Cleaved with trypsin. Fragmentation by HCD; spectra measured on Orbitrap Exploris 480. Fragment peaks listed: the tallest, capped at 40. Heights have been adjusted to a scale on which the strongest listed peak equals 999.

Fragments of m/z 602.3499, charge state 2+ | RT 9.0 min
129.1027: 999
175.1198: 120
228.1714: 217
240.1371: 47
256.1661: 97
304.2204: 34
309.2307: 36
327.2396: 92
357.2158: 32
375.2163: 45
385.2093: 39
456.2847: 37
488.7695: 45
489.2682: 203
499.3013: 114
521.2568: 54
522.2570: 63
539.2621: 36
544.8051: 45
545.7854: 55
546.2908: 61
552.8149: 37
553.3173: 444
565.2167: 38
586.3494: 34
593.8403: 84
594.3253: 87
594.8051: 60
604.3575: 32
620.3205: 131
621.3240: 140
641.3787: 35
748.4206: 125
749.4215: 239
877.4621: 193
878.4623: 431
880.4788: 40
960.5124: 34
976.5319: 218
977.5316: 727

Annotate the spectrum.
y1 +R = 175.1198; y4 +NTM = 521.2568; y5 +V = 620.3205; y6 +K = 748.4206; y7 +E = 877.4621; y8 +V = 976.5319; y8 2+ = 488.7695; y9 2+ +K = 552.8149; b2 +VK = 228.1714; b3 +V = 327.2396; b4 +E = 456.2847; b3-H2O = 309.2307; parent-NH3 2+ = 593.8403; internal-KVE = 357.2158

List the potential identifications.
VKVEKVNTMR [near certain, 99%]

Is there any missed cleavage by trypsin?
n = 2; after K2 and K5.

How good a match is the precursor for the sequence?
Referenced to the computed m/z of 602.3475, the error is +3.9 ppm.